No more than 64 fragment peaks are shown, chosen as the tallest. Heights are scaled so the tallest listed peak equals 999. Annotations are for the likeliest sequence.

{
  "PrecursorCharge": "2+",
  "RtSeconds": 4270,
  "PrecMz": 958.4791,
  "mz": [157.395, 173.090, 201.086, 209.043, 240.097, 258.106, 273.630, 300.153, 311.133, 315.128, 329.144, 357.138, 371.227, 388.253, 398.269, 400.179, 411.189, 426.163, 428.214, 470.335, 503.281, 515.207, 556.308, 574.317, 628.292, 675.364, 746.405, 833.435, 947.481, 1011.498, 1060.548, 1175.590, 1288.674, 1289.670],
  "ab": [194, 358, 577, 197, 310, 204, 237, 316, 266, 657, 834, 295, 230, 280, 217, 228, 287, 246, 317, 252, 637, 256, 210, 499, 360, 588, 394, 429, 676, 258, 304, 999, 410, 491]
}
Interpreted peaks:
388.253 y3 +QLK
503.281 y4 +D
574.317 y5 +A
675.364 y6 +T
746.405 y7 +A
833.435 y8 +S
947.481 y9 +N
1060.548 y10 +I
1175.590 y11 +D
1288.674 y12 +L
201.086 b2 +AE
329.144 b3 +Q
400.179 b4 +A
515.207 b5 +D
628.292 b6 +L
371.227 y3-NH3
556.308 y5-H2O
311.133 b3-H2O
173.090 a2
240.097 EQ-H2O internal
258.106 EQ internal
300.153 ADL internal
315.128 QAD internal
428.214 QADL internal
1289.670 y12 13C
Candidates, best first:
  AEQADLLDINSATADQLK: almost certain
Theoretical neutral mass: 1914.9535 Da; Intensity explained: 83%; Bond coverage: 14 of 17; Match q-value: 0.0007; Protein: Helix-hairpin-helix domain-containing protein (NITMOv2_2227, A0A0K2GCG8); Location: 36-53; Species: Nitrospira moscoviensis; Peptide ends: one end was not made by the enzyme; Order not fixed by the main ion series: A1-E2, Q16-K18

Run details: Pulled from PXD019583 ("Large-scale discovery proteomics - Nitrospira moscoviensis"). The sample was obtained from Nitrospira moscoviensis. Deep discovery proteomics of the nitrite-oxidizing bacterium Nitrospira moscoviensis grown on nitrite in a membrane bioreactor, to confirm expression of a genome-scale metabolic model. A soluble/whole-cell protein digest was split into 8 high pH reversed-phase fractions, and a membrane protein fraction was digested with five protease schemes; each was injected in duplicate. Sample conditions: run type: fraction series; strain: M-1; genome: NZ_CP011801.1; material: cells; medium: NOB mineral salts medium with nitrite; setting: membrane bioreactor, steady state; extract: soluble protein fraction, high pH reversed-phase fractionated; fraction: high pH fraction 3. Proteolytic enzyme: trypsin. The spectra were recorded on Q Exactive.